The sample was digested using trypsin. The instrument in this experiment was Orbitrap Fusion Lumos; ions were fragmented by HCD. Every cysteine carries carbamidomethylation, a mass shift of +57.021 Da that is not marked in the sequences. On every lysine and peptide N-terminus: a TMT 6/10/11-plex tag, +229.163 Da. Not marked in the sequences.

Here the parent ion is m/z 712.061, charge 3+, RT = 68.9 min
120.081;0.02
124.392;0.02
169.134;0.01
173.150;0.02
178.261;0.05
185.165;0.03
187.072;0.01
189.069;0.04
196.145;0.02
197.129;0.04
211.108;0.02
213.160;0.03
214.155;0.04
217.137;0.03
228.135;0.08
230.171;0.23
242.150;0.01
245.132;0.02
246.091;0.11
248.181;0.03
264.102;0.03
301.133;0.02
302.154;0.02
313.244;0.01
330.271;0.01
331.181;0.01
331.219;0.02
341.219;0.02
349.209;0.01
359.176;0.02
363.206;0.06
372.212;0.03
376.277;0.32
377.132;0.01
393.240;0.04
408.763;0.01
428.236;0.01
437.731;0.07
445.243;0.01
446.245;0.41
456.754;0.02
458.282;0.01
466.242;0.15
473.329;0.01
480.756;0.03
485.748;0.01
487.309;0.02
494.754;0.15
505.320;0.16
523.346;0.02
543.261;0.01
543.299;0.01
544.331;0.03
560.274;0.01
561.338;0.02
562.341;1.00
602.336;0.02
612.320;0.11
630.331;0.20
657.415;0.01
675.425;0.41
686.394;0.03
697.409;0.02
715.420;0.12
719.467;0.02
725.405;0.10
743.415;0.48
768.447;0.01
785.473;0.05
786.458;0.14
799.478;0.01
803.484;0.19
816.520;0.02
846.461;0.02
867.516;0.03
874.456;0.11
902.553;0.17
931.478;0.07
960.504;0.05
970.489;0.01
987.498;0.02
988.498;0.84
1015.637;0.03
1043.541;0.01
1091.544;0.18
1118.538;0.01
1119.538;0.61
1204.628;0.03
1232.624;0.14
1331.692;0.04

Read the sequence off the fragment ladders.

With m/z 712.061 and charge 3+, the precursor has a neutral mass of 2133.161 Da.

y series from the C-terminal end, starting value H2O + H+ (19.018):
y1 376.277: +357.259 = K(+229.16)
y2 505.320: +129.043 = E
y3 562.341: +57.021 = G
y4 675.425: +113.084 = L/I
y5 803.484: +128.059 = Q
y6 902.553: +99.069 = V
y7 1015.637: +113.084 = L/I
The last y ion falls 1118.53 short of MH+, which corresponds to an unresolved gap

b ladder as read from the N-terminus, with a proton (1.007) as the base:
b1 331.219: +330.212 = T with the terminal +229.16
b2 446.245: +115.026 = D
b3 543.299: +97.054 = P
b4 630.331: +87.032 = S
b5 743.415: +113.084 = L/I
b6 874.456: +131.041 = M
b7 931.478: +57.022 = G
b8 988.498: +57.020 = G
b9 1119.538: +131.040 = M
b10 1232.624: +113.086 = L/I
b11 1331.692: +99.068 = V

The peptide comes out as TDPSIMGGMIVQIGEK, calculated mass 2133.158 Da. The steps do not tell L from I, so the letters chosen there are not shown by the ladders.

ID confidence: 99%
Assignments:
185.165	int. IV-CO
187.072	int. GE
189.069	int. MG
213.160	int. IV
214.155	int. QI-CO
217.137	int. IM-CO
228.135	int. VQ
230.171	cleaved tag
242.150	int. QI
245.132	int. IM
246.091	int. MGG
302.154	int. IMG
331.219	b1
341.219	int. IVQ
359.176	int. IMGG
376.277	y1
377.132	int. MGGM
393.240	y5-H2O++
428.236	b2-H2O
446.245	b2
487.309	y2-H2O
505.320	y2
543.261	int. PSIMGG
543.299	b3
544.331	y3-H2O
562.341	y3
602.336	a4
612.320	b4-H2O
630.331	b4
657.415	y4-H2O
675.425	y4
715.420	a5
725.405	b5-H2O
743.415	b5
785.473	y5-H2O
786.458	y5-NH3
803.484	y5
846.461	a6
874.456	b6
902.553	y6
931.478	b7
960.504	a8
970.489	b8-H2O
988.498	b8
1015.637	y7
1091.544	a9
1119.538	b9
1204.628	a10
1232.624	b10
1331.692	b11